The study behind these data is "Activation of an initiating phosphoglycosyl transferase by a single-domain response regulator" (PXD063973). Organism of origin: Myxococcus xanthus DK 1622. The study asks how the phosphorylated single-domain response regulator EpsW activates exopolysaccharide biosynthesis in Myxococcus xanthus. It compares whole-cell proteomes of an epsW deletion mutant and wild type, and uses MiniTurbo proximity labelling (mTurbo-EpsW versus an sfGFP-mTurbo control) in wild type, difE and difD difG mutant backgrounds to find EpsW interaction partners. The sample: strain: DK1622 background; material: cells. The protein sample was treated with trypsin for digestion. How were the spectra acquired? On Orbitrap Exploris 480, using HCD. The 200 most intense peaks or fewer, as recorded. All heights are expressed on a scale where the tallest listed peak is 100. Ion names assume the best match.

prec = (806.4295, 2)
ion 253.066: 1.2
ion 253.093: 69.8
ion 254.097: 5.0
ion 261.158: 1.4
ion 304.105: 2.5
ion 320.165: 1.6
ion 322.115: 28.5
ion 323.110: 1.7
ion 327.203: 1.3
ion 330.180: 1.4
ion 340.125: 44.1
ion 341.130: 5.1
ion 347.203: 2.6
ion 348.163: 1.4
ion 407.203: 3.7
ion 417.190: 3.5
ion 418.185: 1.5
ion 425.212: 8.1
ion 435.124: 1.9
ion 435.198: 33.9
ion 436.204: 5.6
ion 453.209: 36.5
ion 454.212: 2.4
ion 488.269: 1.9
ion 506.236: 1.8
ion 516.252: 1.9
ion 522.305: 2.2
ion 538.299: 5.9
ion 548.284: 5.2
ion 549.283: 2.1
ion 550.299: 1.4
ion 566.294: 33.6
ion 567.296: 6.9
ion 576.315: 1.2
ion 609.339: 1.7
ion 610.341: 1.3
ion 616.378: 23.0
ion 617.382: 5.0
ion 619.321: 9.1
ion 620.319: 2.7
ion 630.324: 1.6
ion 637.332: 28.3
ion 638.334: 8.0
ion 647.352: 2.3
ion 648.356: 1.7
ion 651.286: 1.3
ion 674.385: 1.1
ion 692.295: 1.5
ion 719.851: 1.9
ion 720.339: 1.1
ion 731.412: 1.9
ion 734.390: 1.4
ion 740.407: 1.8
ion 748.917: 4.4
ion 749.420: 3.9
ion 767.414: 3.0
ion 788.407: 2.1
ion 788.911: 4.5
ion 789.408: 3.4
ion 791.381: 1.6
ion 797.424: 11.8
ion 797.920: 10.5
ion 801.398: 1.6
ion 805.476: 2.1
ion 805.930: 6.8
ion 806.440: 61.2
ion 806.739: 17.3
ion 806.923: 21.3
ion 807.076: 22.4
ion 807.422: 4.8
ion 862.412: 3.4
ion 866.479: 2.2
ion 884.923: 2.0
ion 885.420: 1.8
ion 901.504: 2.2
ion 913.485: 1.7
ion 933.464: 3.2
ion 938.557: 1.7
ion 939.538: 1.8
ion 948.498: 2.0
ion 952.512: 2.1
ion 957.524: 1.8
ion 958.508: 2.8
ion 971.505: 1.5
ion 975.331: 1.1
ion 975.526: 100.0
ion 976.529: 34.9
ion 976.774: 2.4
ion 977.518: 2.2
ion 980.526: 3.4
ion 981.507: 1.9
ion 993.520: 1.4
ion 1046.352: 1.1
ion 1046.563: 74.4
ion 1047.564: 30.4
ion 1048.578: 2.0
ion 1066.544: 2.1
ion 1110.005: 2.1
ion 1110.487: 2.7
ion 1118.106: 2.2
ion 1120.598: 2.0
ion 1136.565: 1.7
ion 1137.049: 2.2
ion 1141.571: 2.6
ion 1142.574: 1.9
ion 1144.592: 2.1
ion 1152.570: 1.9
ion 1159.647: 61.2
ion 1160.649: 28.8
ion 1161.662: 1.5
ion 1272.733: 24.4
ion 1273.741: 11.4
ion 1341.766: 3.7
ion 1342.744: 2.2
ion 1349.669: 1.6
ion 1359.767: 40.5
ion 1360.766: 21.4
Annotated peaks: y3 = 347.203, y6 = 616.378, y7 = 731.412, y9 = 975.526, y9^2 = 488.269, y10 = 1046.563, y11 = 1159.647, y12 = 1272.733, y13 = 1359.767, y14^2 = 748.917, b2 = 253.093, b3 = 340.125, b4 = 453.209, b5 = 566.294, b6 = 637.332, b7 = 734.390, b11 = 1152.570, y3-NH3 = 330.180, y9-H2O = 957.524, y9-NH3 = 958.508, y13-NH3 = 1342.744, y14-NH3^2 = 740.407, b3-H2O = 322.115, b4-H2O = 435.198, b5-H2O = 548.284, b6-H2O = 619.321, a4 = 425.212, a5 = 538.299, a6 = 609.339, p-H2O^2 = 797.424, b2 iso1 = 254.097, b3 iso1 = 341.130, b4-H2O iso1 = 436.204, b4 iso1 = 454.212, b5-H2O iso1 = 549.283, b5 iso1 = 567.296, a6 iso1 = 610.341, y6 iso1 = 617.382, b6-H2O iso1 = 620.319, b6 iso1 = 638.334, y14^2 iso1 = 749.420, p-H2O^2 iso1 = 797.920, y9 iso1 = 976.529, y10 iso1 = 1047.564, y11 iso1 = 1160.649, y11 iso2 = 1161.662, y12 iso1 = 1273.741, y13 iso1 = 1360.766
Best match: DHSIIAPFDGVITAR
Match probability: 99%
PTMs: none
Elemental formula: C72H114N20O22
Calculated mass: 1610.8417 Da
Precursor error: +1.7 ppm
Matched intensity: 76%
Cleavages seen: 11 of 14
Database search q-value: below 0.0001
From protein: Efflux transporter, RND family, MFP subunit (MXAN_2968, Q1D846)
Taxon: Myxococcus xanthus
Stretches of unproven order: G10-V11, T13-R15